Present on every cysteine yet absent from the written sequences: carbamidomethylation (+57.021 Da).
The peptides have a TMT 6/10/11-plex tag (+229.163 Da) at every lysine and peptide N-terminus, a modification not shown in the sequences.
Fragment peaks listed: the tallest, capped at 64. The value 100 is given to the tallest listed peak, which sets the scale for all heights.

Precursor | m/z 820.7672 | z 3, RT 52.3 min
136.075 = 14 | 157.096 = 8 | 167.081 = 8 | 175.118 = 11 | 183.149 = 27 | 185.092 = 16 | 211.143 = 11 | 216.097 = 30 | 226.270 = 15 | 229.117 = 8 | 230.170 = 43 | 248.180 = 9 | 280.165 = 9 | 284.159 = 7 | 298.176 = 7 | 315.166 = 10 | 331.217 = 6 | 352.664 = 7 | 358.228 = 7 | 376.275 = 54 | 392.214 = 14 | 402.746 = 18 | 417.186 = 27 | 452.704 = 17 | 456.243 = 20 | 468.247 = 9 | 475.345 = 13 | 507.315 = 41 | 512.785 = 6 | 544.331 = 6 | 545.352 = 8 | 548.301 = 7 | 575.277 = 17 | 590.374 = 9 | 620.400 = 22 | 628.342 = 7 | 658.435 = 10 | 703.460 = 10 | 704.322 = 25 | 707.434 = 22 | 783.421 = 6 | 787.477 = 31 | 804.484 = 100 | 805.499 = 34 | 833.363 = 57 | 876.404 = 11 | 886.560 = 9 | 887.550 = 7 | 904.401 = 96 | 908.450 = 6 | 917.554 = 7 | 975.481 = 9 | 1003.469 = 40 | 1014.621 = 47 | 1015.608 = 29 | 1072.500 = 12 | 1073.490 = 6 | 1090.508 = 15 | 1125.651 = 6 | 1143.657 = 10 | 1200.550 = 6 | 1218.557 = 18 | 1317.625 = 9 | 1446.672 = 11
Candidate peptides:
  QGCEEAVSQVEPLPSLMK (99%)
PTMs: only the fixed ones; Formula: C100[13C]8H180N24[15N]2O34S2; Calculated monoisotopic mass: 2459.2806 Da; Precursor error: -0.3 ppm; Explained intensity: 69%; Backbone bonds with an ion: 15 of 17; Organism: Homo sapiens; Neutral mass: 2459.280 Da
Peaks accounted for:
| m/z | ion |
|---|---|
| 157.096 | internal-PS-CO |
| 167.081 | internal-PS-H2O |
| 183.149 | internal-PL-CO |
| 185.092 | internal-PS |
| 211.143 | internal-PL |
| 216.097 | internal-SQ |
| 229.117 | internal-VE |
| 230.170 | tag ion |
| 280.165 | internal-LPS-H2O |
| 298.176 | internal-LPS |
| 315.166 | internal-VSQ |
| 358.228 | b1 |
| 376.275 | y1 |
| 402.746 | y5^2 |
| 507.315 | y2 |
| 575.277 | b3 |
| 620.400 | y3 |
| 704.322 | b4 |
| 707.434 | y4 |
| 804.484 | y5 |
| 833.363 | b5 |
| 876.404 | a6 |
| 904.401 | b6 |
| 975.481 | a7 |
| 1003.469 | b7 |
| 1014.621 | y7 |
| 1072.500 | b8-H2O |
| 1090.508 | b8 |
| 1125.651 | y8-H2O |
| 1143.657 | y8 |
| 1200.550 | b9-H2O |
| 1218.557 | b9 |
| 1317.625 | b10 |
| 1446.672 | b11 |

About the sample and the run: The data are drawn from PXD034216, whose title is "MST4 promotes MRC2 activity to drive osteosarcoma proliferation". Biological source: Homo sapiens. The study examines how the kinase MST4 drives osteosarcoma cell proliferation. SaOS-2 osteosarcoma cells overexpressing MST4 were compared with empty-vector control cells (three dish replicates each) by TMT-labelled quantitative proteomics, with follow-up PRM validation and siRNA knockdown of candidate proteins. The sample: strain: SaOS-2; material: osteosarcoma cells; tmt mix: MST4 overexpression and empty vector control, three replicates each. Proteins were proteolysed with trypsin. Mass spectrometer Orbitrap Fusion, fragmentation HCD.